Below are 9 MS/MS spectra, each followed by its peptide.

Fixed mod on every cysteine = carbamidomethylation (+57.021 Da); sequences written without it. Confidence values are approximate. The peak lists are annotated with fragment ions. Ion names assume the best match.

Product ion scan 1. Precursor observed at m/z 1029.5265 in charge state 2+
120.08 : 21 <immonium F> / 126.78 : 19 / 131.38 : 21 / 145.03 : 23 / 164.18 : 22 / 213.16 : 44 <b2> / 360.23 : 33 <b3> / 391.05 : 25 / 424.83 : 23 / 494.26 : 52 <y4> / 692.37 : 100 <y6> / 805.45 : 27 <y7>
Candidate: VLFYQGDESTILPTPSYK (highly likely, 90%)
Modified residues: none

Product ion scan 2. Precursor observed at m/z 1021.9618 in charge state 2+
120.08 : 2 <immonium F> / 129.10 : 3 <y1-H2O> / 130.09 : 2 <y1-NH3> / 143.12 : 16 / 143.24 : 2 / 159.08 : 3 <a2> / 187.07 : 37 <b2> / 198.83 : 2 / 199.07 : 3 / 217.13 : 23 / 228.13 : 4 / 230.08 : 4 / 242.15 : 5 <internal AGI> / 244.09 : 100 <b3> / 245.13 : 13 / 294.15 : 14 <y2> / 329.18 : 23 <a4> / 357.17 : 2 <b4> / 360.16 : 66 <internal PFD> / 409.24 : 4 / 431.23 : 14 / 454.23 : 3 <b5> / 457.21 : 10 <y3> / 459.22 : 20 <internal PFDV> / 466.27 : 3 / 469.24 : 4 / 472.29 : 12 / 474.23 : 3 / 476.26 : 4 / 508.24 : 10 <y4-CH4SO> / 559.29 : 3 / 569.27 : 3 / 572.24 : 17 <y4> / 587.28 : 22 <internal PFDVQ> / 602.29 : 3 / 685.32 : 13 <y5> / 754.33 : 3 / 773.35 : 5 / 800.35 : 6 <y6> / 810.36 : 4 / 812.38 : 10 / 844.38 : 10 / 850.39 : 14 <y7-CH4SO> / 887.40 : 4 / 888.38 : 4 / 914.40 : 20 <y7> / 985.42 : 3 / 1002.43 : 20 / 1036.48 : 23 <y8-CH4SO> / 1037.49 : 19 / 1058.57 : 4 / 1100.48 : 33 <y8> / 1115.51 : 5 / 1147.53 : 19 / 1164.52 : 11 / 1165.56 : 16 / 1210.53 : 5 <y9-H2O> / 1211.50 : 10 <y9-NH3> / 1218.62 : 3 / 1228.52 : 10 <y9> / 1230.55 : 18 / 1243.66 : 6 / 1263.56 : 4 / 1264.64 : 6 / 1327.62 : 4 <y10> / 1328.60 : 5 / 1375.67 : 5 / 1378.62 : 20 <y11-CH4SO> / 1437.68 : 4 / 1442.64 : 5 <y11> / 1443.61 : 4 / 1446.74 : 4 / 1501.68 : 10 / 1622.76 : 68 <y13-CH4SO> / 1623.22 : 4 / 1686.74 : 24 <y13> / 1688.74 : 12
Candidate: DAGIPFDVQWNDIDYM(ox)K (almost certain, 99%)
Modified residues: oxidation on M16

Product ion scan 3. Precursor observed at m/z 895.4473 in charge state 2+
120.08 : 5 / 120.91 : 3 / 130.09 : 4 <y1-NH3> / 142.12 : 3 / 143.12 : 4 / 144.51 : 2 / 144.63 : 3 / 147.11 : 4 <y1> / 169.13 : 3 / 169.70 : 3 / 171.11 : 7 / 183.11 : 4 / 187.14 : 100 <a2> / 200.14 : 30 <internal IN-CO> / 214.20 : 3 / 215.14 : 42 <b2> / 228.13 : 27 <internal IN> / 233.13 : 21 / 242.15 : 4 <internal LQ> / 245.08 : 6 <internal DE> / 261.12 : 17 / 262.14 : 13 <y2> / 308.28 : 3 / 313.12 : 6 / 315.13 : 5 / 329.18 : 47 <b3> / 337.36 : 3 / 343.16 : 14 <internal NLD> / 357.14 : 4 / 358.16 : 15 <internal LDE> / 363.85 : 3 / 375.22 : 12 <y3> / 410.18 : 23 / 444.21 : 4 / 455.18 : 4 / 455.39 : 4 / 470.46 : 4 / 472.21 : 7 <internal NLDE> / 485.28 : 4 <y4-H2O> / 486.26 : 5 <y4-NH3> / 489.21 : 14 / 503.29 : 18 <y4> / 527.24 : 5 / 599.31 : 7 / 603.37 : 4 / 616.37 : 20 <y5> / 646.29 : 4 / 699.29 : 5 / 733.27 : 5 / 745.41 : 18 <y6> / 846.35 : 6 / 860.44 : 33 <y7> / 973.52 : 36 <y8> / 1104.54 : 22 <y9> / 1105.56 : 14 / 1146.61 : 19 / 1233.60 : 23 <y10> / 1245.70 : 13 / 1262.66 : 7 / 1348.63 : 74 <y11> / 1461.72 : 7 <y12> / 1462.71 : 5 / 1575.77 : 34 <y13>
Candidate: TINLDEMLDELQLDK (almost certain, 99%)
Modified residues: none

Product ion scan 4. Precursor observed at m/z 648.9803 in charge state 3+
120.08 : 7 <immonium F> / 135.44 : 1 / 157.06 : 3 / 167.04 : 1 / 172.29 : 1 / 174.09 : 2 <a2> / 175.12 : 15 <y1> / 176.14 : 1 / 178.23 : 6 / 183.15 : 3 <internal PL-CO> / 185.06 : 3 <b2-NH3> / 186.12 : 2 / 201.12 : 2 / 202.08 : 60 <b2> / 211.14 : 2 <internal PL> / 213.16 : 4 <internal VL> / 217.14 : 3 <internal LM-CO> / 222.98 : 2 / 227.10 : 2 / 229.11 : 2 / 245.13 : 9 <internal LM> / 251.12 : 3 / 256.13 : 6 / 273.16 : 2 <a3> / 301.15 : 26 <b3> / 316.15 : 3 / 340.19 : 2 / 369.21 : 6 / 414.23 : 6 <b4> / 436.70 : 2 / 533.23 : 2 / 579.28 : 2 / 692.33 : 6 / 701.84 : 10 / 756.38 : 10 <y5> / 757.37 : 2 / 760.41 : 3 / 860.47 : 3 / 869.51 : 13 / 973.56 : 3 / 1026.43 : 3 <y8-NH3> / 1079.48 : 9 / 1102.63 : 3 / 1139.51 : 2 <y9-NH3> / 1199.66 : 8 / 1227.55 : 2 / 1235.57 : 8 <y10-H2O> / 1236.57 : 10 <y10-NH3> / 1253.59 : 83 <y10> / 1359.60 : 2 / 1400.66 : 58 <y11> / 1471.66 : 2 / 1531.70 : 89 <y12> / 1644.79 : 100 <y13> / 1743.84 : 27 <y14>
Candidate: SNVLMFPLGDDFRYDR (highly likely, 90%)
Modified residues: none

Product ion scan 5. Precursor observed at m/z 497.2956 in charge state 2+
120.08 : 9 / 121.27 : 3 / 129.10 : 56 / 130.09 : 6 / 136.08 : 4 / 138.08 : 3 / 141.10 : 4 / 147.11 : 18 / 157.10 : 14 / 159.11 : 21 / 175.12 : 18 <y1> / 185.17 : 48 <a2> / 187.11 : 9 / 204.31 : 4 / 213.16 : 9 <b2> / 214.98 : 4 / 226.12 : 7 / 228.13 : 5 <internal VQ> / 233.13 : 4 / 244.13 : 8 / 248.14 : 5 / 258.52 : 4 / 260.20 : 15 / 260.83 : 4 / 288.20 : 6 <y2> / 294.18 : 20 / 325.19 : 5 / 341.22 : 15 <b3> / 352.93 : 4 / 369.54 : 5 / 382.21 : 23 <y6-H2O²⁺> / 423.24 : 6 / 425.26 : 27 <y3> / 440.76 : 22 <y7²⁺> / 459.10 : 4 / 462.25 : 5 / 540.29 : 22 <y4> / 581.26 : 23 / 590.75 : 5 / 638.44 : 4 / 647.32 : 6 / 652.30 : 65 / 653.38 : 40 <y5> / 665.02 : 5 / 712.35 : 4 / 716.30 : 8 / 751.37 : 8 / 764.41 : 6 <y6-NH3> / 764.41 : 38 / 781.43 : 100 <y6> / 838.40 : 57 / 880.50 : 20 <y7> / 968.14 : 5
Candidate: IVQIDHLR (almost certain, 99%)
Modified residues: none

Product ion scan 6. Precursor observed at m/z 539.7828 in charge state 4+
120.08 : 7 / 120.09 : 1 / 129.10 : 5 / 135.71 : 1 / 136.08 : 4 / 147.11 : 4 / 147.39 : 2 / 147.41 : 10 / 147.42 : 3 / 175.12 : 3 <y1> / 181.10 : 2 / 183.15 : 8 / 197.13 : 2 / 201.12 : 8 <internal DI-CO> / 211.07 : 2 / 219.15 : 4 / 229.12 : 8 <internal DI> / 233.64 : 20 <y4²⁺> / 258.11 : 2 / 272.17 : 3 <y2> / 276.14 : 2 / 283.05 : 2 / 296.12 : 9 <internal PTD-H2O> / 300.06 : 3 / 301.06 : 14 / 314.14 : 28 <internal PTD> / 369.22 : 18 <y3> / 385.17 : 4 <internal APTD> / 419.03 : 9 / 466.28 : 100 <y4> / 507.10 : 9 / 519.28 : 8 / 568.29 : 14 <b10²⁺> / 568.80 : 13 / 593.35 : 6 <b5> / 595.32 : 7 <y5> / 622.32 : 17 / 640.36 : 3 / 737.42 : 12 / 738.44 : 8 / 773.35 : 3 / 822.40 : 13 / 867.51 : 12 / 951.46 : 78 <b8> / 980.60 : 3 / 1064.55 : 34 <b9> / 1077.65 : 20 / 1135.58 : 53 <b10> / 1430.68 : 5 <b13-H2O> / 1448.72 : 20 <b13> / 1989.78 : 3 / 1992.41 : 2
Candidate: RIHSVQDDIAPTDLEPPPR (almost certain, 99%)
Modified residues: none

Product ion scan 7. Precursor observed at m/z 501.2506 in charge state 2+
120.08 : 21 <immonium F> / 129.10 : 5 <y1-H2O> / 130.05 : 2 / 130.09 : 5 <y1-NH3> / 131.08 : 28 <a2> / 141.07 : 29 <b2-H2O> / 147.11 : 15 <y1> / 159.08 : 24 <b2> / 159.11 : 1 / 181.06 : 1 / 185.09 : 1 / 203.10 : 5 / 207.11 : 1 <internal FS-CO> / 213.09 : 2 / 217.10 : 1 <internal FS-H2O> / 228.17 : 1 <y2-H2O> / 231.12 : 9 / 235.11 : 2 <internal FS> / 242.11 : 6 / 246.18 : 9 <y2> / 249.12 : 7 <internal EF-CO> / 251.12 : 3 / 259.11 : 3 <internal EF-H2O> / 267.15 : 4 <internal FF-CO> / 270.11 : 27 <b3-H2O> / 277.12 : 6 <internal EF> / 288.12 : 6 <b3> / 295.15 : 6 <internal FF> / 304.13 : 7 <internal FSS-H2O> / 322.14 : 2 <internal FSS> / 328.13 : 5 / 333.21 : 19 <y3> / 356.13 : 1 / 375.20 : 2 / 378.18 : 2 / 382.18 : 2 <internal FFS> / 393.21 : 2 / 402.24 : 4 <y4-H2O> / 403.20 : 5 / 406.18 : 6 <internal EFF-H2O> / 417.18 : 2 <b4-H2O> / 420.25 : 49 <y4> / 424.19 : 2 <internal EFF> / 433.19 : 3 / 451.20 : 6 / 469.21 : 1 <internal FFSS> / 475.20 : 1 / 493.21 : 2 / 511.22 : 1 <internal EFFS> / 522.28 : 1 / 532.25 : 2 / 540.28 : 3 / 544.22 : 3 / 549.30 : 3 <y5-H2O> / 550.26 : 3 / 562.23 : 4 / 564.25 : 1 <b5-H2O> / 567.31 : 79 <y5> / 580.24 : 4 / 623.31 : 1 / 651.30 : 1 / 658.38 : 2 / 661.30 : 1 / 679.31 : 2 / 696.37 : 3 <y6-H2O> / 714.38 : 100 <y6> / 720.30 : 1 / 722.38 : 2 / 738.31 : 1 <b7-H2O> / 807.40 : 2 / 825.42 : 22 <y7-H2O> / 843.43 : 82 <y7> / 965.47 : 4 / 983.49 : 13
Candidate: GTEFFSSVK (almost certain, 99%)
Modified residues: none

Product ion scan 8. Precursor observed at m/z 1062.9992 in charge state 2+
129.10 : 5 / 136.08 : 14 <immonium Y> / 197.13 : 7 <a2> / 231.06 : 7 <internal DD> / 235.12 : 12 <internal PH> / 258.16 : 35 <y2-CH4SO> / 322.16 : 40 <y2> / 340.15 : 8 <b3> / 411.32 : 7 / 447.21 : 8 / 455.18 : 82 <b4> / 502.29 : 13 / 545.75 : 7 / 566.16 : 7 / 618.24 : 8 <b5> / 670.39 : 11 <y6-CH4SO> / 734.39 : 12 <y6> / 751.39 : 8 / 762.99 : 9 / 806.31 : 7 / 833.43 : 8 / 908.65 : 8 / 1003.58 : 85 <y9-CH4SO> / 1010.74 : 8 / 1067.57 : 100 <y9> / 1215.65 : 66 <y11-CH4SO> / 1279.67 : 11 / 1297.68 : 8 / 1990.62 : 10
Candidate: (pyro)-QIDDYLDPDPHVLLADM(ox)R (highly likely, 90%)
Modified residues: cyclisation to pyroglutamate on the N-terminus and oxidation on M17

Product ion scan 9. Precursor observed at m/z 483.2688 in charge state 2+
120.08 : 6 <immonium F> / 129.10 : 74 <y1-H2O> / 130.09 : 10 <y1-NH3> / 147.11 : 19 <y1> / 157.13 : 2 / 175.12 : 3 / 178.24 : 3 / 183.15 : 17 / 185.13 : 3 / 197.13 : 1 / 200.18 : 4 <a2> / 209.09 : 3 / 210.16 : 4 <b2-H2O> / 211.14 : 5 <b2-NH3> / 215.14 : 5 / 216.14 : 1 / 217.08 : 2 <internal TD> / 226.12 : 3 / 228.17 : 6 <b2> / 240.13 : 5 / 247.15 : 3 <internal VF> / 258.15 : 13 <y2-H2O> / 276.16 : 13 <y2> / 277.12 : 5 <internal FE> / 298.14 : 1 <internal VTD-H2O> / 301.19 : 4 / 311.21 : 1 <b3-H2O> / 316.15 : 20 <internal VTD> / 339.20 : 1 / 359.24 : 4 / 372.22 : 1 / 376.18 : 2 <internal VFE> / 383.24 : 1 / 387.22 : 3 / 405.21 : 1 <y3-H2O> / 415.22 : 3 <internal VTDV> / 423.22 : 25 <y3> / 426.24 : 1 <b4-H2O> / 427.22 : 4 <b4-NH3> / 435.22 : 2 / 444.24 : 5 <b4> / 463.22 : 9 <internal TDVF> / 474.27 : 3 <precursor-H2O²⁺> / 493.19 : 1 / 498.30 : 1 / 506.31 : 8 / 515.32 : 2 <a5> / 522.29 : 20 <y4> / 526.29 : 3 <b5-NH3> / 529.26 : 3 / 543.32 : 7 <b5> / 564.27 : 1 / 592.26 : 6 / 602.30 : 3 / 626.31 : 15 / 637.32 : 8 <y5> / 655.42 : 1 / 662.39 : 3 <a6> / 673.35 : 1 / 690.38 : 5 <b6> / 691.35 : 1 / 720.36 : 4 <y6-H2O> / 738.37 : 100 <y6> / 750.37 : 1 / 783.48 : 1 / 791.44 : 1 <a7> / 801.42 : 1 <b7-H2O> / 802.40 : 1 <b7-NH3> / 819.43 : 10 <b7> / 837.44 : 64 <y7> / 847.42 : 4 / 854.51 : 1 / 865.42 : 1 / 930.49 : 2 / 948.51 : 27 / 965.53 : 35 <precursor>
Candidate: KVTDVFEK (almost certain, 99%)
Modified residues: none

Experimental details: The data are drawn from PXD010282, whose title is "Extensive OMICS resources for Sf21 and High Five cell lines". Species listed for the study: Spodoptera frugiperda and Trichoplusia ni. Proteolysis: trypsin. Multiply charged fragments may be listed at their singly charged m/z, since the data were charge-deconvoluted.